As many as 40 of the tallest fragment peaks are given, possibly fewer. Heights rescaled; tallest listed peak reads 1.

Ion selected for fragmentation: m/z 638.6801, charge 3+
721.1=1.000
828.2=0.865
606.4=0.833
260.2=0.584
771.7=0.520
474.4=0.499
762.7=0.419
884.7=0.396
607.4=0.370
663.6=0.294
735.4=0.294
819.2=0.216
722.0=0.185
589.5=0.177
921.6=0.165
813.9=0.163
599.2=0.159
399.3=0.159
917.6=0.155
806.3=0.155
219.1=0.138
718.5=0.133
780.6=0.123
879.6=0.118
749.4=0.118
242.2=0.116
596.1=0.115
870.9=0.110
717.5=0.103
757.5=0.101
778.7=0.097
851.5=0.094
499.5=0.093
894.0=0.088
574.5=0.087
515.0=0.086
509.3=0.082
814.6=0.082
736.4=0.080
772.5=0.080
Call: RIERELAEAQEDTILK (very strong, 99%)
Elemental formula: C81H140N24O29
Theoretical neutral mass: 1913.0218 Da
Matched intensity: 63%
Neutral mass: 1913.018 Da
Order taken from the database: I2-E3, R4-E8, A9-Q10
What each peak is: {"721.1": "b12++", "828.2": "b14++", "260.2": "y2", "771.7": "b13++", "474.4": "y4", "762.7": "b13-H2O++", "884.7": "b15++", "663.6": "b11++", "819.2": "b14-H2O++", "589.5": "y5", "599.2": "b10++", "399.3": "b3", "917.6": "y8", "718.5": "y6", "879.6": "y15++", "242.2": "a2 or y2-H2O", "851.5": "b7-NH3", "499.5": "b8++", "515.0": "y9-H2O++ or b13+++"}

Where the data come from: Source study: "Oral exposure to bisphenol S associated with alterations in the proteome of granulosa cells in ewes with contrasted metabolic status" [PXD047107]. The sample was taken from Ovis aries. Proteins were subjected to digestion with trypsin. The instrument was LTQ Orbitrap Velos. MS2 resolution: low (0.5 m/z tolerance).